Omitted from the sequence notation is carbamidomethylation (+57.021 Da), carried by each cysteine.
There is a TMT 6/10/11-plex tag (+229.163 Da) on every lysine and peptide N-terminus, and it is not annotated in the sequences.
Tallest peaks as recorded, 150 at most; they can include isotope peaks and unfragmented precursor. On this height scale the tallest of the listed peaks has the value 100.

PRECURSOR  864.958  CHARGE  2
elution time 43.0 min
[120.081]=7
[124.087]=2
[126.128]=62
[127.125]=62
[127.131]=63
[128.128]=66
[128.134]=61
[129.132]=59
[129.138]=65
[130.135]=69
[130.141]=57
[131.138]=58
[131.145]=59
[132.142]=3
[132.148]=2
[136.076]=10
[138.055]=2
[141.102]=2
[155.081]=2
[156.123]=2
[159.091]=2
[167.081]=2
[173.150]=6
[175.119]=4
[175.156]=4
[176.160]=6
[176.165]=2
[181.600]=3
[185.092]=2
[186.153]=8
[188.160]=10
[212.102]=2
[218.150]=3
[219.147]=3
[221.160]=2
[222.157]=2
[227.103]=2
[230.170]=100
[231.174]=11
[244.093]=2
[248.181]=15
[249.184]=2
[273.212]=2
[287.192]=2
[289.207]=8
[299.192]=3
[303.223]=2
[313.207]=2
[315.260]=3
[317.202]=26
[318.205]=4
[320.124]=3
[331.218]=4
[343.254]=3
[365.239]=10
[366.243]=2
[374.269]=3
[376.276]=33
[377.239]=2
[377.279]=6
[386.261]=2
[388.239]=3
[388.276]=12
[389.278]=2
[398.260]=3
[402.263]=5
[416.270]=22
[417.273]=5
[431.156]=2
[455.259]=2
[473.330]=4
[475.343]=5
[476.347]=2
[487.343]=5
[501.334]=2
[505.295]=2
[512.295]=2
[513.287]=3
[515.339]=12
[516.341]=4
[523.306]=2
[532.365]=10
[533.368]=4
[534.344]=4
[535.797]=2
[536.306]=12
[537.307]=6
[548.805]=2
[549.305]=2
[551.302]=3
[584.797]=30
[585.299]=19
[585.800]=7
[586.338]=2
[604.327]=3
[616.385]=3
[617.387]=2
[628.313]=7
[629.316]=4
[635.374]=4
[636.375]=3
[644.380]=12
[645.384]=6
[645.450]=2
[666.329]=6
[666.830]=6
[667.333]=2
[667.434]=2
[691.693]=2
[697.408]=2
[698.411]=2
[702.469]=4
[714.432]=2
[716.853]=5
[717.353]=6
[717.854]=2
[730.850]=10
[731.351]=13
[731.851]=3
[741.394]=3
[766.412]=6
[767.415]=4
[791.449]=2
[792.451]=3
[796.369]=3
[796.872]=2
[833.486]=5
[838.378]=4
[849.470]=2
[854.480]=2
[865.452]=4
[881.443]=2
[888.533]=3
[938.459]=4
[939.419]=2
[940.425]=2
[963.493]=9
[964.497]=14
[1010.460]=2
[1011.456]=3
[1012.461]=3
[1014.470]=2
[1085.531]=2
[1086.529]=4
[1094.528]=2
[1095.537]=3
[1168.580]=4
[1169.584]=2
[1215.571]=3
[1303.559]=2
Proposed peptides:
- SVVEFGDMVCK - 99%
Mods: only the fixed ones
Calculated monoisotopic mass: 1727.8992 Da
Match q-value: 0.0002
Organism: Rattus norvegicus
Observed mass: 1727.901 Da
Stretches of unproven order: none
Matched peaks: 376.276 = y(1), 536.306 = y(2), 635.374 = y(3), 766.412 = y(4), 881.443 = y(5), 938.459 = y(6), 1085.531 = y(7), 317.202 = b(1), 416.270 = b(2), 515.339 = b(3), 644.380 = b(4), 791.449 = b(5), 963.493 = b(7), 1094.528 = b(8), 398.260 = b(2)-H2O, 289.207 = a(1), 388.276 = a(2), 487.343 = a(3), 616.385 = a(4), 320.124 = int. FGD, 120.081 = imm(F), 230.170 = tag ion, 126.128 = reporter, 127.125 = reporter, 127.131 = reporter, 128.128 = reporter, 128.134 = reporter, 129.132 = reporter, 129.138 = reporter, 130.135 = reporter, 130.141 = reporter, 131.138 = reporter, 131.145 = reporter, 132.142 = reporter 13C, 132.148 = reporter 13C, 231.174 = tag ion 13C, 318.205 = b(1) 13C, 377.279 = y(1) 13C, 389.278 = a(2) 13C, 417.273 = b(2) 13C, 516.341 = b(3) 13C, 537.307 = y(2) 13C, 617.387 = a(4) 13C, 636.375 = y(3) 13C, 645.384 = b(4) 13C, 767.415 = y(4) 13C

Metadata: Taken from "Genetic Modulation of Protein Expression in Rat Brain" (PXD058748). Derived from Rattus norvegicus. Sample conditions: material: whole brain. Digestion: trypsin. How were the spectra acquired? On Orbitrap Fusion, using HCD.